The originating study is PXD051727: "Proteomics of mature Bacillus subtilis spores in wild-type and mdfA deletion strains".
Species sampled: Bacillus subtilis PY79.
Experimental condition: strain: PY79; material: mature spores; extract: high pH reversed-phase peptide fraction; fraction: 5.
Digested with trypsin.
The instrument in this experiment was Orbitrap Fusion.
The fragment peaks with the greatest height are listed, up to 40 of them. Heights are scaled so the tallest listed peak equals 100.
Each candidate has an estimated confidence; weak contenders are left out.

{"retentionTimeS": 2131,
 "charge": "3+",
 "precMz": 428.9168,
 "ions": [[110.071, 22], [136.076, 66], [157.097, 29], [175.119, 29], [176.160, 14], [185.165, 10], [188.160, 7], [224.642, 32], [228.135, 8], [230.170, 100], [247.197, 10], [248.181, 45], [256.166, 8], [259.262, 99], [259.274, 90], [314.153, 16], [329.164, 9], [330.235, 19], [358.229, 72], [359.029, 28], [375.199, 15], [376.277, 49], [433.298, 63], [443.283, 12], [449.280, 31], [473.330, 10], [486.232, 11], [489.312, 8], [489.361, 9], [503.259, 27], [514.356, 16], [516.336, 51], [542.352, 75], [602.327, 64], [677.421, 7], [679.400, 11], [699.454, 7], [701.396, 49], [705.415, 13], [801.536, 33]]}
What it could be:
* [TMT6plex]-QALYM[Oxidation]GK[TMT6plex] (very strong)
Modified residues: a TMT 6/10/11-plex tag on the N-terminus, oxidation on M5 and a TMT 6/10/11-plex tag on K7 | Calculated mass: 1283.7313 Da | Precursor mass error: -2.2 ppm | Matched intensity: 43% | Backbone bonds with an ion: 5 of 6 | Source protein: 6-phosphogluconate dehydrogenase, NAD(+)-dependent, decarboxylating (gntZ, P12013) | Residues the ladder does not order: A2-L3
Labelled peaks:
376.277 → y1+
433.298 → y2+
358.229 → b1+
542.352 → b3+
705.415 → b4+
516.336 → y3-CH4SO+
679.400 → y4-CH4SO+
330.235 → a1+
514.356 → a3+
677.421 → a4+
136.076 → immonium Y
230.170 → cleaved tag